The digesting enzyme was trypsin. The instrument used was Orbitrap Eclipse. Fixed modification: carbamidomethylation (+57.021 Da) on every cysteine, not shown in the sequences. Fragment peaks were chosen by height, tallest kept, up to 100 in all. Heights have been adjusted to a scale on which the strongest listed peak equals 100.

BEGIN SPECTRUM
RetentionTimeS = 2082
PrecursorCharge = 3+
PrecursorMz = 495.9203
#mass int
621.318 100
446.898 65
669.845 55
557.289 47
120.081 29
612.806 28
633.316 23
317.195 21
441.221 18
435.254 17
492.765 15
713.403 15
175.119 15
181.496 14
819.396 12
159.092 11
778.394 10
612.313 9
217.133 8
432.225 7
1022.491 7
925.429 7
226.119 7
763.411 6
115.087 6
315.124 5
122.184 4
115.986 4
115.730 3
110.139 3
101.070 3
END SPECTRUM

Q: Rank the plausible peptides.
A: FPQEDRPLADAAR - very high

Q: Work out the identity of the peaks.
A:
immonium Q	101.070
immonium F	120.081
y(1)	175.119
a(2)	217.133
int(PQ)	226.119
y(3)	317.195
y(4)	432.225
y(8)^2+	435.254
y(12)^3+	446.898
y(9)^2+	492.765
y(10)^2+	557.289
y(11)-H2O^2+	612.313
y(11)-NH3^2+	612.806
y(11)^2+	621.318
y(12)^2+	669.845
y(7)	713.403